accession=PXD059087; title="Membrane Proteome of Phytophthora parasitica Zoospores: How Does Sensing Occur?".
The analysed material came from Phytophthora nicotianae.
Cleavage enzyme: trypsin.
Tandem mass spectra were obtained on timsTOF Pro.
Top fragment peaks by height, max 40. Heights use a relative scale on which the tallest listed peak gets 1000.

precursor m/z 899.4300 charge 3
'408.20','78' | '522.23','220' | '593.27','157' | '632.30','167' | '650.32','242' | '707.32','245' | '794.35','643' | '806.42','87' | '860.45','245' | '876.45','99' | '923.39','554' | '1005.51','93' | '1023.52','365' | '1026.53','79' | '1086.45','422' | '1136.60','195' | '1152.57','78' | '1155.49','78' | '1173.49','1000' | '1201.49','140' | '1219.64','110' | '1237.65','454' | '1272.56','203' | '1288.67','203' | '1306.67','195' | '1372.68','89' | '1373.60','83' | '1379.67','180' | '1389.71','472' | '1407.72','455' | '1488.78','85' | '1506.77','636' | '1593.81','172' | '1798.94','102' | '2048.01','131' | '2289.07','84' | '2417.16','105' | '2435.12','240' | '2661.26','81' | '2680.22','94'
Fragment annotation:
y3: 408.20
y4: 522.23
y5: 593.27
y6: 707.32
b9: 876.45
y8: 923.39
y9: 1086.45
b22: 2289.07
Leading candidate: VYGSGTTPLYLSSAVNYDTNANSC[+71.0371]K (35%); something unlisted (65%)
Measured neutral mass: 2695.268 Da